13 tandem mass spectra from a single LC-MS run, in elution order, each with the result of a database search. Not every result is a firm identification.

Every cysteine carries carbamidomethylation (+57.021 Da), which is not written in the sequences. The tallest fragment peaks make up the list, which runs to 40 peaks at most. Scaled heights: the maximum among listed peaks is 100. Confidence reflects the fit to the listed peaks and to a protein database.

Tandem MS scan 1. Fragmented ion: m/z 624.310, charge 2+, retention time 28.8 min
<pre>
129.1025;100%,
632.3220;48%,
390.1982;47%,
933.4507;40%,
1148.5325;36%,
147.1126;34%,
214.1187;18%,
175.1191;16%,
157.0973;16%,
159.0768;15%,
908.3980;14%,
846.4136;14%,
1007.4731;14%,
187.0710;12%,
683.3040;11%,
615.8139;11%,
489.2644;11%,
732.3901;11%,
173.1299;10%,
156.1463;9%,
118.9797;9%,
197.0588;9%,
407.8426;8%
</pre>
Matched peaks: 147.1126 y1 +K; 390.1982 y3 +NE; 489.2644 y4 +V; 632.3220 y5 +E[Methyl]; 846.4136 y7 +DV; 933.4507 y8 +S; 1148.5325 y11 +GGT; 157.0973 b2 +VG; 214.1187 b3 +G; 129.1025 a2; 159.0768 internal GT
Candidate sequences:
1. VGGTSDVE[Methyl]VNEK [fair, 80%]
2. VGGTSD[Methyl]VEVNEK [speculative, 10%]
The doubt is over which residue is modified.

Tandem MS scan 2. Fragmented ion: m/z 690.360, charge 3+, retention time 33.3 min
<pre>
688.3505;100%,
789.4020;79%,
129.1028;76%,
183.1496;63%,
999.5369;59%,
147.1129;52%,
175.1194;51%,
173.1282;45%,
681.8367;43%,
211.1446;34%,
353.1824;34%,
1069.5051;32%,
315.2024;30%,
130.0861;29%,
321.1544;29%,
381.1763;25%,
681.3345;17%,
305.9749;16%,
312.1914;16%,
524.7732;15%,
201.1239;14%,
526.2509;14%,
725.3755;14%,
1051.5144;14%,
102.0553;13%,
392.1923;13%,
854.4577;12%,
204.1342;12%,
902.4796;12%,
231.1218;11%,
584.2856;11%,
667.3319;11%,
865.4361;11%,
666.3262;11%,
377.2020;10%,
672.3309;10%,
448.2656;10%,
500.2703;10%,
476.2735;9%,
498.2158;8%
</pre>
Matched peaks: 147.1129 y1 +K; 377.2020 y3 +TE; 476.2735 y4 +V; 688.3505 y6 +PD; 789.4020 y7 +T; 902.4796 y8 +I; 999.5369 y9 +P; 500.2703 y9^2+; 672.3309 y13^2+; 201.1239 b2 +SL; 725.3755 b6; 1069.5051 b10; 129.1028 y1-18; 130.0861 y1-17; 312.1914 b3-17; 448.2656 b4-18; 865.4361 b8-18; 1051.5144 b10-18; 526.2509 b10-18^2+; 681.8367 b13-18^2+; 173.1282 a2; 183.1496 internal PI-28; 211.1446 internal PI; 102.0553 imm(E)
Candidate sequences:
1. SLKHCVSAGEPITPDVTEK via the M+1 peak [firm, 99%]

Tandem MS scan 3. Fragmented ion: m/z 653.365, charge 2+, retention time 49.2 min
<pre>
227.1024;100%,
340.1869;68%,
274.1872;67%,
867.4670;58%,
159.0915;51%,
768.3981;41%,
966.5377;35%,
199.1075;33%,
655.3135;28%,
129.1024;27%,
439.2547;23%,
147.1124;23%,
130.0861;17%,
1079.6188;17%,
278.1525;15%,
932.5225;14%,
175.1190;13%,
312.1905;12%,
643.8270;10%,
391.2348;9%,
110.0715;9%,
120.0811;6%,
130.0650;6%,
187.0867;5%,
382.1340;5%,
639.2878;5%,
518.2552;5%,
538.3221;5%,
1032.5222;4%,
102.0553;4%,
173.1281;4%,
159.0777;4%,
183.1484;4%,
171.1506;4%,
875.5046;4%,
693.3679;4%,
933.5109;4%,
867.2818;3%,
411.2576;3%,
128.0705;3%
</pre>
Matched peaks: 175.1190 y1 +R; 274.1872 y2 +V; 518.2552 y4 +ED; 655.3135 y5 +H; 768.3981 y6 +L; 867.4670 y7 +V; 966.5377 y8 +V; 1079.6188 y9 +L; 227.1024 b2 +[Delta:H(2)C(2)]-EA; 340.1869 b3 +L; 439.2547 b4 +V; 538.3221 b5 +V; 128.0705 a1; 199.1075 a2; 312.1905 a3; 411.2576 a4; 382.1340 internal HED; 102.0553 imm(E); 110.0715 imm(H)
Candidate sequences:
1. [Delta:H(2)C(2)]-EALVVLHEDVR [good, 85%]

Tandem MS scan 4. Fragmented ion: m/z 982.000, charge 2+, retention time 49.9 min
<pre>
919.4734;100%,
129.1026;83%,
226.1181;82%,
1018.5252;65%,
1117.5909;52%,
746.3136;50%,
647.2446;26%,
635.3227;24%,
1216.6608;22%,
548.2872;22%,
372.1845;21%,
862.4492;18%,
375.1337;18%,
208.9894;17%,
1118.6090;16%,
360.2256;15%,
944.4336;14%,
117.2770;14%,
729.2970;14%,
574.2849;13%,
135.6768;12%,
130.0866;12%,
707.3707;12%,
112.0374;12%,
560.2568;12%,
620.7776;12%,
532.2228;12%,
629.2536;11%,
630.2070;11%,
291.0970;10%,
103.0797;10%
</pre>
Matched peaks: 1117.5909 y10; 1216.6608 y11 +V; 647.2446 b5; 746.3136 b6 +V; 574.2849 y5-18; 629.2536 b5-18; 729.2970 b6-17; 620.7776 b11-17^2+
Candidate sequences:
1. QSDRCVVLSDPLKDSSR via the M+1 peak [tentative, 50%]

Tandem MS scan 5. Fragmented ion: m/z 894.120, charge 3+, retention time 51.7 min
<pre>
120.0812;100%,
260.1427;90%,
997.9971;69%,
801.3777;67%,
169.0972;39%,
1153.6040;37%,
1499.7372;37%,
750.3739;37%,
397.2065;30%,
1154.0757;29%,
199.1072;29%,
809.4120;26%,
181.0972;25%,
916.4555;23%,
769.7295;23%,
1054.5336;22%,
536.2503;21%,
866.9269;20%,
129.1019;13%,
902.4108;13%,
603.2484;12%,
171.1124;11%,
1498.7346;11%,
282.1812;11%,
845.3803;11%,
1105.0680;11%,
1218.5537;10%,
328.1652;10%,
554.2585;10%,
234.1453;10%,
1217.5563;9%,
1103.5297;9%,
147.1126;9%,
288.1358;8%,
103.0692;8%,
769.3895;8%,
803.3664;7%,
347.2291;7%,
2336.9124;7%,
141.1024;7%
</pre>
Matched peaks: 147.1126 y1 +K; 234.1453 y2 +S; 347.2291 y3 +I; 809.4120 y13^2+; 866.9269 y14^2+ +D; 916.4555 y15^2+ +V; 997.9971 y16^2+ +Y; 1054.5336 y17^2+ +I; 1105.0680 y18^2+ +T; 1153.6040 y19^2+ +P; 129.1019 y1-18; 554.2585 b5-18; 199.1072 a2; 120.0812 imm(F)
Candidate sequences:
1. EPFPTIYVDSQKENERWNVISK via the M+1 peak [good, 90%]

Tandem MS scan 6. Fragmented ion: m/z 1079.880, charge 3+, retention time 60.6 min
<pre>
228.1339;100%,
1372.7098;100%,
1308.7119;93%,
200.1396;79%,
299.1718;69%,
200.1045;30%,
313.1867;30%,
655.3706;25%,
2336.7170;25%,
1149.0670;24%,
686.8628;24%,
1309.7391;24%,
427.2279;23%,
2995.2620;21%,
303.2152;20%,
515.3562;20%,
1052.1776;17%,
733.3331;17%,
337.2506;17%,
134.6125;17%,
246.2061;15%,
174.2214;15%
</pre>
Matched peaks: 303.2152 y2 +RK; 515.3562 y4 +IV; 1372.7098 y12; 686.8628 y12^2+; 228.1339 b2 +NI; 299.1718 b3 +A; 427.2279 b4 +Q; 1308.7119 y12-64; 200.1396 a2; 313.1867 internal IAQ
Candidate sequences:
1. NIAQIAVVMGSCTAGGAYVPAM[Oxidation]ADENIIVRK via the M+2 peak [tentative, 60%]

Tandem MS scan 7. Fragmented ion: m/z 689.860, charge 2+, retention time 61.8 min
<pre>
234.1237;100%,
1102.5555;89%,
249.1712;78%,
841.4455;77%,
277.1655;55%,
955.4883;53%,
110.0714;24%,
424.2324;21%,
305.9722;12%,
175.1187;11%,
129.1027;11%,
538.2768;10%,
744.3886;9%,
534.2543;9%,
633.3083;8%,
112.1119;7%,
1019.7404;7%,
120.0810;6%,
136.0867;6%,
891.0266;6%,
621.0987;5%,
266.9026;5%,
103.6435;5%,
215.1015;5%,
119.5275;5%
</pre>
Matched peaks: 175.1187 y1 +R; 534.2543 y4 +PMM; 744.3886 y6 +PL; 841.4455 y7 +P; 955.4883 y8 +N; 1102.5555 y9 +F; 277.1655 b2 +[Delta:H(2)C(2)]-IH; 424.2324 b3 +F; 538.2768 b4 +N; 112.1119 a1; 249.1712 a2; 110.0714 imm(H); 120.0810 imm(F)
Candidate sequences:
1. [Delta:H(2)C(2)]-IHFNPPLPMMR [fair, 80%]

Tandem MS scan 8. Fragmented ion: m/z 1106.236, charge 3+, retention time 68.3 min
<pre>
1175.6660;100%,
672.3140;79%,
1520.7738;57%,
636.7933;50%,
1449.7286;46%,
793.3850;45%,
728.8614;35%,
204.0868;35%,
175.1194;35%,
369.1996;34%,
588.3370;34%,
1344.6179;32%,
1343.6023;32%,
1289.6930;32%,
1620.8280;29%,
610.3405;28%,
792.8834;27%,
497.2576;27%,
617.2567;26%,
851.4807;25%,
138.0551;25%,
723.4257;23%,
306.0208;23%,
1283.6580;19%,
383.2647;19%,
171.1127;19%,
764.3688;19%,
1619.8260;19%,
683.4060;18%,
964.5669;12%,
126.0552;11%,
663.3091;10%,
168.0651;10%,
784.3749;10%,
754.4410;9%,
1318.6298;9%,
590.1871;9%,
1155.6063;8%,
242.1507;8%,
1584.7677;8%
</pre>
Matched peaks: 175.1194 y1 +R; 369.1996 y3 +GH; 497.2576 y4 +Q; 610.3405 y5 +L; 723.4257 y6 +L; 851.4807 y7 +Q; 964.5669 y8 +L; 1175.6660 y10 +PN; 588.3370 y10^2+; 1289.6930 y11 +N; 1449.7286 y12 +C; 1520.7738 y13 +A; 1619.8260 y14 +V; 171.1127 b1 +[Acetyl]-K; 383.2647 b3 +LV; 683.4060 b6 +NSV; 754.4410 b7 +A; 636.7933 b12^2+; 1343.6023 b13 +A; 672.3140 b13^2+; 728.8614 b14^2+ +L; 764.3688 b15^2+ +A; 1584.7677 b16 +G; 792.8834 b16^2+; 663.3091 b13-18^2+; 784.3749 b16-17^2+; 242.1507 internal LQ; 793.3850 b16^2+ 13C; 1620.8280 y14 13C
Candidate sequences:
1. [Acetyl]-KLVNSVAGCADDALAGLVACNPNLQLLQGHR [good, 90%]

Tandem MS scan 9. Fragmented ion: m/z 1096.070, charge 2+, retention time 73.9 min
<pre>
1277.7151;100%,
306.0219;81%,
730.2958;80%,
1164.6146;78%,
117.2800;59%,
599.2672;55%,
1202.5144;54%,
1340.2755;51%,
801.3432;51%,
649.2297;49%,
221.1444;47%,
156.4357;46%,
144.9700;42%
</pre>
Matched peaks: 1164.6146 y10; 1277.7151 y11 +L; 599.2672 b6; 730.2958 b7 +M; 801.3432 b8 +A
Candidate sequences:
1. [Delta:H(2)C(2)]-EGTIGDMAILGITESFQVKR [speculative, 30%]

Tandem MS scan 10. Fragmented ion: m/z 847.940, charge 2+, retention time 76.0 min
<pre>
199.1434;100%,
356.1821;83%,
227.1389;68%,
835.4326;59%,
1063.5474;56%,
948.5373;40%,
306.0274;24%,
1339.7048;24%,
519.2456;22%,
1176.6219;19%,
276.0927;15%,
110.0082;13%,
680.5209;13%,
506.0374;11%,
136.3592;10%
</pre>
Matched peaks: 835.4326 y7; 948.5373 y8 +L; 1063.5474 y9 +D; 1176.6219 y10 +L; 1339.7048 y11 +Y; 227.1389 b2 +[Delta:H(2)C(2)]-SL; 356.1821 b3 +E; 519.2456 b4 +Y; 199.1434 a2
Candidate sequences:
1. [Delta:H(2)C(2)]-SLEYLDLSFNQIAR [speculative, 35%]

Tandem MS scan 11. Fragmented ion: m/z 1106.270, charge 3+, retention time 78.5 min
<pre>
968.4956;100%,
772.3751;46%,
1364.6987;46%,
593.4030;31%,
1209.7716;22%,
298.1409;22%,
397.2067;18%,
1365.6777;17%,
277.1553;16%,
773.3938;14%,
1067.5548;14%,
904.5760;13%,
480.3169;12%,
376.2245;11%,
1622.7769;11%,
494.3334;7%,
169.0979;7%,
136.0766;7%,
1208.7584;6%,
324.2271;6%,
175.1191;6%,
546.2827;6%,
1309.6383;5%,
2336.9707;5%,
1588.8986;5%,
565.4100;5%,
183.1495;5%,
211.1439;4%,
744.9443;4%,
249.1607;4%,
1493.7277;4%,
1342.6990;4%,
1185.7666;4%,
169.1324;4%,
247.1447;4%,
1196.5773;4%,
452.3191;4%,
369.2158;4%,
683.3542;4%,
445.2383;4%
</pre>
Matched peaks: none made
Candidate sequences: no reliable match

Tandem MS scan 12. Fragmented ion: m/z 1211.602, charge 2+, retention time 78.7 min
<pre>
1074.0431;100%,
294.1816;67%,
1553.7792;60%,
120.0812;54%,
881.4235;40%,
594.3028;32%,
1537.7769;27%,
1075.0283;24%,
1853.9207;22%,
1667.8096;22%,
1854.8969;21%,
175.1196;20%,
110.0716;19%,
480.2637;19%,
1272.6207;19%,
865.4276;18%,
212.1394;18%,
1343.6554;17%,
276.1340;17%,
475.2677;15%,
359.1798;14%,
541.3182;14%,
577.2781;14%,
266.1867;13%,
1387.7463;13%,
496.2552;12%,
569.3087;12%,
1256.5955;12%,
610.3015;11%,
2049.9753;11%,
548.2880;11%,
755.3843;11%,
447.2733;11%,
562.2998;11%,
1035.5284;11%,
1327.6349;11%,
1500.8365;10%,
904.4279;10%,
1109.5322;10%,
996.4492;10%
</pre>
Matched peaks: 175.1196 y1 +R; 881.4235 y6; 996.4492 y7 +D; 1109.5322 y8 +L; 1272.6207 y9 +Y; 1343.6554 y10 +A; 1553.7792 y12 +PI; 1667.8096 y13 +N; 1853.9207 y14 +W; 1074.0431 y17^2+ +PPV; 276.1340 b3 +GAF; 569.3087 b6 +PPV; 755.3843 b7 +W; 359.1798 y2-18; 294.1816 internal PPV; 480.2637 internal PPVW; 594.3028 internal PPVWN; 120.0812 imm(F)
Candidate sequences:
1. GAFPPVWNPIAYLDYNNLW[Oxidation]R [fair, 70%]

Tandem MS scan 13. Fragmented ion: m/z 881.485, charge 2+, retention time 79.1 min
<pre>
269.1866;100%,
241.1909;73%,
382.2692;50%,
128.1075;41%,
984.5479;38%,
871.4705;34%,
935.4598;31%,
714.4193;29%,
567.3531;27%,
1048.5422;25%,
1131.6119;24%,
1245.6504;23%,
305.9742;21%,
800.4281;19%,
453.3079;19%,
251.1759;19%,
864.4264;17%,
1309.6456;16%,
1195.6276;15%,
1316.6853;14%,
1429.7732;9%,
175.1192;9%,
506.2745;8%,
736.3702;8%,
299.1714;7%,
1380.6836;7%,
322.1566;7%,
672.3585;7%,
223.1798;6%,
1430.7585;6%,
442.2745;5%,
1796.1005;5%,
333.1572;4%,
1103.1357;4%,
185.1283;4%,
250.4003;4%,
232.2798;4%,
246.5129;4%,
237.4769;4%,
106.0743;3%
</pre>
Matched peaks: 175.1192 y1 +R; 322.1566 y2 +M[Oxidation]; 506.2745 y4 +AL; 736.3702 y6 +TE; 864.4264 y7 +Q; 935.4598 y8 +A; 1048.5422 y9 +L; 1195.6276 y10 +F; 1309.6456 y11 +N; 1380.6836 y12 +A; 269.1866 b2 +[Acetyl]-IL; 382.2692 b3 +L; 453.3079 b4 +A; 567.3531 b5 +N; 714.4193 b6 +F; 442.2745 y4-64; 800.4281 y7-64; 871.4705 y8-64; 984.5479 y9-64; 1131.6119 y10-64; 1429.7732 y13-64; 251.1759 b2-18; 128.1075 a1; 241.1909 a2; 185.1283 internal LA; 299.1714 internal LAN; 333.1572 internal ANF
Candidate sequences:
1. [Acetyl]-ILLANFLAQTEALM[Oxidation]R [good, 90%]

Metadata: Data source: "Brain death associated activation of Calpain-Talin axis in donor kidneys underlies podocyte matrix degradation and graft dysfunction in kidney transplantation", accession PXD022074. Sample origin: Homo sapiens. Sample details: run type: fraction series; material: kidney cortex biopsy, pooled; fraction: gel slice 12. The proteins were cleaved with trypsin. The instrument was Q Exactive HF.